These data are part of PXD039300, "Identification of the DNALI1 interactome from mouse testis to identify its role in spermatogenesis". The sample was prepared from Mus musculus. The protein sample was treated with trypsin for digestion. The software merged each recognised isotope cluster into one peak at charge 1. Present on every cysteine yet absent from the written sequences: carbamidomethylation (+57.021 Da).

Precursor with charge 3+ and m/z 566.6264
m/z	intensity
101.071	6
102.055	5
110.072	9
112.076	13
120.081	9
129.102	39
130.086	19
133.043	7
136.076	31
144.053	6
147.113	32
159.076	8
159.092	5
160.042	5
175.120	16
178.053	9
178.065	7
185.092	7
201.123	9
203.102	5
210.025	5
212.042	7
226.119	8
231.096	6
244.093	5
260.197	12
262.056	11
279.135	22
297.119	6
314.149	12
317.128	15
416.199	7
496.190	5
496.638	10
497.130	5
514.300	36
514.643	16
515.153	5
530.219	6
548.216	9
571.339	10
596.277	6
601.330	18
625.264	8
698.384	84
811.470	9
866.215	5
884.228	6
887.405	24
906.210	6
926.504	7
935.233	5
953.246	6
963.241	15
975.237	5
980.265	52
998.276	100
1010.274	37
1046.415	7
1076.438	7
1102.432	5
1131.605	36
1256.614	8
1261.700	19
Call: CK(fo)VNNKDLPSPIER, 0.85; alternatively other, 0.15
Modified residues: formylation on K2; Calculated mass: 1696.8567 Da; Precursor error: +0.4 ppm; Intensity explained: 24%; Cleavages seen: 8 of 13; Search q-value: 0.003; Observed mass: 1696.857 Da; Residues the ladder does not order: C1-K2, N4-K6, P11-E13
Fragment annotation: y1 +R = 175.120, y4 +PIE = 514.300, y5 +S = 601.330, y6 +P = 698.384, y7 +L = 811.470, y8 +D = 926.504, b2 +CK(fo) = 317.128, b3 +V = 416.199, b7 = 887.405, a1 = 133.043, imm E = 102.055